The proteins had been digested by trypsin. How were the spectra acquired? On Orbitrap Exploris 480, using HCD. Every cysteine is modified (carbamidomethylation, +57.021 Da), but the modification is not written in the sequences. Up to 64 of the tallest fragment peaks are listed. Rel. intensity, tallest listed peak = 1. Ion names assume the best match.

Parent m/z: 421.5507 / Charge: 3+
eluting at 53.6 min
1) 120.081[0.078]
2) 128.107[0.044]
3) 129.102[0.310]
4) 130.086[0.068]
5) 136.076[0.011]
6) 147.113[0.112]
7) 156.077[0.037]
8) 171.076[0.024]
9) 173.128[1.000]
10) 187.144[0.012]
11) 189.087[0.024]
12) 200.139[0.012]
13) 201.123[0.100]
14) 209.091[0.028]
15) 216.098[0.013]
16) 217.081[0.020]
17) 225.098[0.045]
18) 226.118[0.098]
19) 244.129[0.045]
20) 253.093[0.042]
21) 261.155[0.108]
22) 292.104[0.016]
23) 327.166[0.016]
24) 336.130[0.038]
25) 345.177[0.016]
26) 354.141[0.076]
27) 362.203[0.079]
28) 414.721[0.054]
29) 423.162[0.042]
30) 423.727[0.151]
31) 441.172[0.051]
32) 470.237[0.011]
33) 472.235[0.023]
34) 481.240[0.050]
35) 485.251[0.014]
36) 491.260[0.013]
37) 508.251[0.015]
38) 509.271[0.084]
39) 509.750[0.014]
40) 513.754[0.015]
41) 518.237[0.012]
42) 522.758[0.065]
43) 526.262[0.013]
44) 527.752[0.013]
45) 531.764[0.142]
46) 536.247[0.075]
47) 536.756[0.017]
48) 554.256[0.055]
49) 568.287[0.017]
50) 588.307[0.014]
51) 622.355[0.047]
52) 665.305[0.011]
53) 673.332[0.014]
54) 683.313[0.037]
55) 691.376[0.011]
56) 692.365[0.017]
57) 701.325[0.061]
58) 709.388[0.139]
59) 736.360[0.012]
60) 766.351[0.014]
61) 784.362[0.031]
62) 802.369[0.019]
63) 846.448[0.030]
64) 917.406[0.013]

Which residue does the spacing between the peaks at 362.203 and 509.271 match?
The difference is 147.068, which corresponds to phenylalanine (F), residue mass 147.068.

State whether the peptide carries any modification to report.
None to report.

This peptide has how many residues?
Residue count: 11.

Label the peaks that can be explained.
147.113,y1
261.155,y2
362.203,y3
509.271,y4
622.355,y5
709.388,y6
846.448,y7
423.727,y7²⁺
481.240,y8²⁺
531.764,y9²⁺
588.307,y10²⁺
201.123,b2
554.256,b5
129.102,y1-H2O
130.086,y1-NH3
244.129,y2-NH3
345.177,y3-NH3
491.260,y4-H2O
691.376,y6-H2O
692.365,y6-NH3
414.721,y7-H2O²⁺
472.235,y8-H2O²⁺
522.758,y9-H2O²⁺
536.247,b5-H2O
736.360,b7-H2O
173.128,a2
526.262,a5
189.087,internal-TD-CO
216.098,internal-TN
217.081,internal-TD
225.098,internal-HS
253.093,internal-DH
336.130,internal-TDH-H2O
354.141,internal-TDH
441.172,internal-TDHS
485.251,internal-HSLF
120.081,immonium F

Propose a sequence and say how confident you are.
SLTDHSLFTNK
Posterior probability: 0.99
Other candidates: -

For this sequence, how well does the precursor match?
Expected m/z 421.5507; deviation 0.0 ppm.